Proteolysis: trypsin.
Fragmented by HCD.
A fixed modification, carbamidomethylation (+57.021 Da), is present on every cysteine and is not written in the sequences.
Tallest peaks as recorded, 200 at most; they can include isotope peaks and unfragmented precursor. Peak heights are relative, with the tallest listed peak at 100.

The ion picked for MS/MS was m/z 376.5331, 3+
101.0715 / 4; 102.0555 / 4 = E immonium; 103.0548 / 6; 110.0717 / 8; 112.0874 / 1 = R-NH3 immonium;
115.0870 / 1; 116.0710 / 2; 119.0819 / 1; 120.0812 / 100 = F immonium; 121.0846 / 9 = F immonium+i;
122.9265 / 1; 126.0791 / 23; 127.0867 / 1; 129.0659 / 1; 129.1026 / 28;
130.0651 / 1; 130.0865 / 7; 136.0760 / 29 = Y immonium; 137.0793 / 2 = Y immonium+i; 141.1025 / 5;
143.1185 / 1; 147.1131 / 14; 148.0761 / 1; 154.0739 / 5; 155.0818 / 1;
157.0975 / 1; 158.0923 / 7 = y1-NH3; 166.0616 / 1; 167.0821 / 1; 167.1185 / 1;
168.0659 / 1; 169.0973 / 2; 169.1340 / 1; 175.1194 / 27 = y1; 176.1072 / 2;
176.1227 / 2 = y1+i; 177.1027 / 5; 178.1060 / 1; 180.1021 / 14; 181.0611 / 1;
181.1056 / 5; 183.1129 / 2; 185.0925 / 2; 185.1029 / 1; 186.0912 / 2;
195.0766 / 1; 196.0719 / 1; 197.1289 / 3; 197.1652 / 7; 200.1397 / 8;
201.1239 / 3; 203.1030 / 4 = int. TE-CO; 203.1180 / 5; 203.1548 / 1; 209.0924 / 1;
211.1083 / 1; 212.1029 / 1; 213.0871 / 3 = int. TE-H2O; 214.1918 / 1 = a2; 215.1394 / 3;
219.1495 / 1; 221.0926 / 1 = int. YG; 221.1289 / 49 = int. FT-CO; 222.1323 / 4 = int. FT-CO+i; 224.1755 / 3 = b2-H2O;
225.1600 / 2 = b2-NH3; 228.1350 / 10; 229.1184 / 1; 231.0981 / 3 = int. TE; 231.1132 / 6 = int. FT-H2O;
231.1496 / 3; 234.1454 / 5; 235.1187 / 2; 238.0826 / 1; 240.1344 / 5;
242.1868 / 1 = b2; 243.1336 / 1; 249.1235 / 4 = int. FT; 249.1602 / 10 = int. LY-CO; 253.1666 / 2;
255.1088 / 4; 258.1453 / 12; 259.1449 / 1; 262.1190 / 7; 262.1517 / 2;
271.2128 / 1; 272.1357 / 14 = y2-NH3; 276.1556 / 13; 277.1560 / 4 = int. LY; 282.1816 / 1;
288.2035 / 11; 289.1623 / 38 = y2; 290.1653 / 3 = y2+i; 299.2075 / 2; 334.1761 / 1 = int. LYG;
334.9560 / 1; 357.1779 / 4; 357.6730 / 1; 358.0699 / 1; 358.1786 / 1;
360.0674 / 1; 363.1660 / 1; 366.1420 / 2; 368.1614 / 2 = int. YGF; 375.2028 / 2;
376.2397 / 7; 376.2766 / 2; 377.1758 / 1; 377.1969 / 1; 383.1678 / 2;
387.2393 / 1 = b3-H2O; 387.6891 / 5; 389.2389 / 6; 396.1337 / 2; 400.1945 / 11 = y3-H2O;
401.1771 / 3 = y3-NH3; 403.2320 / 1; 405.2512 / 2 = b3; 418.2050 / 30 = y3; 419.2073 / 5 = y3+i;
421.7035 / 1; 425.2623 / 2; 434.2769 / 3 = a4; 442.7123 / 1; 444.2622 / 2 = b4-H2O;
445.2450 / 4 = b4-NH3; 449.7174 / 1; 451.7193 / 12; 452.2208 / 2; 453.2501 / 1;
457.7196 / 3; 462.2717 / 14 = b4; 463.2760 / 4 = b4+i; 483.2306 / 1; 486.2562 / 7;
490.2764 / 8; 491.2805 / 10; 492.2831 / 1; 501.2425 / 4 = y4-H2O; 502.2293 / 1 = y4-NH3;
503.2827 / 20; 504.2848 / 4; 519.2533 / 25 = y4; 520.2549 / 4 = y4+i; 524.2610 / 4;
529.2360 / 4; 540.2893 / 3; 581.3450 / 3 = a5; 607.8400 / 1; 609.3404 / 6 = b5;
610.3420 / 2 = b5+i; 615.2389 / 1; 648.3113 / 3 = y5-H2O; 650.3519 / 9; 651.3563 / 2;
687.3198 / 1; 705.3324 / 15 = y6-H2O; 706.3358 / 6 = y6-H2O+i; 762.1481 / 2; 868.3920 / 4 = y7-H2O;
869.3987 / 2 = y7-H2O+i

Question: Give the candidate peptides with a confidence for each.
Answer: KLYGFTENR
Confidence: secure, 99%
Other contenders: n/a